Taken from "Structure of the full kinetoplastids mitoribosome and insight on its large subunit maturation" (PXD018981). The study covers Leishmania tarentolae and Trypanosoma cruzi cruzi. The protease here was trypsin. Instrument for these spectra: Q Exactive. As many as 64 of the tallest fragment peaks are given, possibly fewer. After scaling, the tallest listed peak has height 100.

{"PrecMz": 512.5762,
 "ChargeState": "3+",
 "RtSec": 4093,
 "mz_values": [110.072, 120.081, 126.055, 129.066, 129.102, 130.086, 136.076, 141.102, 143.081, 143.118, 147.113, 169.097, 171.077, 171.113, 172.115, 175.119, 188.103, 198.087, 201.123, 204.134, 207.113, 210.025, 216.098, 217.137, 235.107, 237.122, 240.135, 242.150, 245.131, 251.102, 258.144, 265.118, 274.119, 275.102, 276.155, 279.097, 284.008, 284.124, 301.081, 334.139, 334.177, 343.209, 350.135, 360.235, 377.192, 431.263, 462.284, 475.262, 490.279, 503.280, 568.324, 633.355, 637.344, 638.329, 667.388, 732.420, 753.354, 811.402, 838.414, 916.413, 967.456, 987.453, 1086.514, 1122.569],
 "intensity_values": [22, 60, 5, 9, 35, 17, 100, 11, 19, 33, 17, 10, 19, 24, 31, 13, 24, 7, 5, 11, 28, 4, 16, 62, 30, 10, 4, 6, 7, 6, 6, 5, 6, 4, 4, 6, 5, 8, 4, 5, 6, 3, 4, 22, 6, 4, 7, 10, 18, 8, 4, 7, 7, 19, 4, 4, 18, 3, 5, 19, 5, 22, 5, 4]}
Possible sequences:
#1 NTYAVAYDYDGKR, 99%
Mods: none
Chemical formula: C68H98N18O23
Calculated monoisotopic mass: 1534.7052 Da
Matched intensity: 32%
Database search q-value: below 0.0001
Source protein: Uncharacterized protein (LtaPh_0503500, A0A640K7X8)
Protein's organism: Leishmania tarentolae
Neutral mass: 1534.707 Da
Residues whose order the peaks leave open: N1-T2, Y3-A4, G11-K12
What each peak is:
ion	m/z
Y immonium	136.076
y1	175.119
a2	188.103
b2-H2O	198.087
b2	216.098
AVA internal	242.150
YAV internal	334.177
y3-NH3	343.209
AYD internal	350.135
y3	360.235
y4	475.262
y5	638.329
y6	753.354
y7	916.413
y8	987.453
y9	1086.514